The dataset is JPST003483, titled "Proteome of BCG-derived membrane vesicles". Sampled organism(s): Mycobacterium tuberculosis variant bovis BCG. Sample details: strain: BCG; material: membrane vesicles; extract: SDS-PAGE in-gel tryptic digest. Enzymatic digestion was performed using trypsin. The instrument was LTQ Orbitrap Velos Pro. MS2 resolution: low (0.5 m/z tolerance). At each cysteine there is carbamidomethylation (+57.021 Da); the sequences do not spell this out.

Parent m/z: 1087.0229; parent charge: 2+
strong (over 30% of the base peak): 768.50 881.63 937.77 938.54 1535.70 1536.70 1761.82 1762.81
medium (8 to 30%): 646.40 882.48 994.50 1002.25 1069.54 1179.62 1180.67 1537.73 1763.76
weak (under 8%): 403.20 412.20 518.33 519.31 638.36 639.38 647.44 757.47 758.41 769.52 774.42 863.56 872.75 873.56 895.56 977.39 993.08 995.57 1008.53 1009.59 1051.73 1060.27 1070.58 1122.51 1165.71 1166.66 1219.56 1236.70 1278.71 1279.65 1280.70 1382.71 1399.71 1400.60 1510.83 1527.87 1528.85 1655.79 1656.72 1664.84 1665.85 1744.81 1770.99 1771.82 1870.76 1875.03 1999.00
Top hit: GLQLPEPCVGNAYQGADVER (high)
Mods: only the fixed ones
Formula: C92H145N27O32S
Monoisotopic mass: 2172.0270 Da
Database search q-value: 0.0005
Taxon: Mycobacterium tuberculosis
Observed mass: 2172.031 Da
Order not fixed by the main ion series: G1-L2, P7-C8, G15-A16, V18-E19
Matched peaks: 403.20 = y3; 412.20 = b4; 518.33 = y4; 519.31 = y4 M+1; 638.36 = b6; 639.38 = b6 M+1; 646.40 = y6; 647.44 = y6 M+1; 757.47 = y7-17; 758.41 = y7-17 M+1; 768.50 = y14^2+; 774.42 = y7; 881.63 = y16^2+; 895.56 = b8; 937.77 = y17^2+; 977.39 = b9-17; 993.08 = y18-18^2+; 994.50 = b9; 995.57 = b9 M+1; 1002.25 = y18^2+; 1008.53 = y9; 1009.59 = y9 M+1; 1051.73 = b10; 1122.51 = y10; 1165.71 = b11; 1166.66 = b11 M+1; 1179.62 = y11; 1180.67 = y11 M+1; 1219.56 = b12-17; 1236.70 = b12; 1278.71 = y12; 1279.65 = y12 M+1; 1382.71 = b13-17; 1399.71 = b13; 1400.60 = b13 M+1; 1510.83 = b14-17; 1527.87 = b14; 1528.85 = b14 M+1; 1535.70 = y14; 1536.70 = y14 M+1; 1655.79 = b16; 1656.72 = b16 M+1; 1664.84 = y15; 1665.85 = y15 M+1; 1744.81 = y16-17; 1761.82 = y16; 1762.81 = y16 M+1; 1770.99 = b17; 1771.82 = b17 M+1; 1875.03 = y17; 1999.00 = b19